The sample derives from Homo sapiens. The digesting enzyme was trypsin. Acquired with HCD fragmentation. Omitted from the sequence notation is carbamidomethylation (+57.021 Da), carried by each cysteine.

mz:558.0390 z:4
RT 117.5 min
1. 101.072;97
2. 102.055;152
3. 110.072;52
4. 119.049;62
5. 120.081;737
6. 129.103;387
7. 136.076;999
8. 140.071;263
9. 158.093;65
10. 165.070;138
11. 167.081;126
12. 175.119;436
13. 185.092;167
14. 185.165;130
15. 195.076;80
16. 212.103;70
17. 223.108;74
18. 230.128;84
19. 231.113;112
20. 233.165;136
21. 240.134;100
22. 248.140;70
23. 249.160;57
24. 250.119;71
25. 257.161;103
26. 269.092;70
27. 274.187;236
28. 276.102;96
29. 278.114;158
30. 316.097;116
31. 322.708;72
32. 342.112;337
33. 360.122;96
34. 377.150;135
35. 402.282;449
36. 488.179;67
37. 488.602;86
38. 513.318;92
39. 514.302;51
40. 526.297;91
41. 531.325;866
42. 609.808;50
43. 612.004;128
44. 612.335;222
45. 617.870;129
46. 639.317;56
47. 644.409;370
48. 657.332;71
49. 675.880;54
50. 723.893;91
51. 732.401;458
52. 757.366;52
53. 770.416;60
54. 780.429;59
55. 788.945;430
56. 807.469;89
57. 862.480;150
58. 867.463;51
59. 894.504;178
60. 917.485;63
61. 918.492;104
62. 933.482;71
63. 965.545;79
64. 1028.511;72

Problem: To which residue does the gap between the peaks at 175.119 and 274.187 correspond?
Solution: They sit 99.068 apart, and that matches valine (V) (residue mass 99.068).

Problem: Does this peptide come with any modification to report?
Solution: Yes. To be listed: oxidation on M3.

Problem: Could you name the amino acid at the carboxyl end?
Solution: R (arginine).

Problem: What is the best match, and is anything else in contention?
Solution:
- ETM(+15.99)QFLNDRLASYLEKVR, probability 99%

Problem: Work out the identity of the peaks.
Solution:
m/z 101.072: immonium Q
m/z 102.055: a1
m/z 120.081: immonium F
m/z 136.076: immonium Y
m/z 158.093: y1-17
m/z 175.119: y1
m/z 257.161: y2-17
m/z 274.187: y2
m/z 276.102: int. M(+15.99)Q
m/z 322.708: y5(2+)
m/z 360.122: b3-18
m/z 377.150: int. TM(+15.99)Q
m/z 402.282: y3
m/z 488.179: b4-18
m/z 488.602: y12(3+)
m/z 513.318: y4-18
m/z 514.302: y4-17
m/z 526.297: y13(3+)
m/z 531.325: y4
m/z 617.870: y10(2+)
m/z 644.409: y5
m/z 723.893: y12-17(2+)
m/z 732.401: y12(2+)
m/z 780.429: y13-17(2+)
m/z 788.945: y13(2+)
m/z 807.469: y6
m/z 862.480: y14(2+)
m/z 894.504: y7
m/z 965.545: y8

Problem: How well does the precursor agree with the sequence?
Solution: The theoretical m/z is 558.0388, which gives an error of +0.4 ppm.

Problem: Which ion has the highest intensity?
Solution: Identity of m/z 136.076: immonium Y - the immonium ion of tyrosine.

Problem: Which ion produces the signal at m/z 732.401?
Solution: Peak at m/z 732.401, assigned y12(2+): the last 12 residues (NDRLASYLEKVR), charge 2+.

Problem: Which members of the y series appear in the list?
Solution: y1, y2, y3, y4, y5, y6, y7, y8, y10, y12, y13 and y14.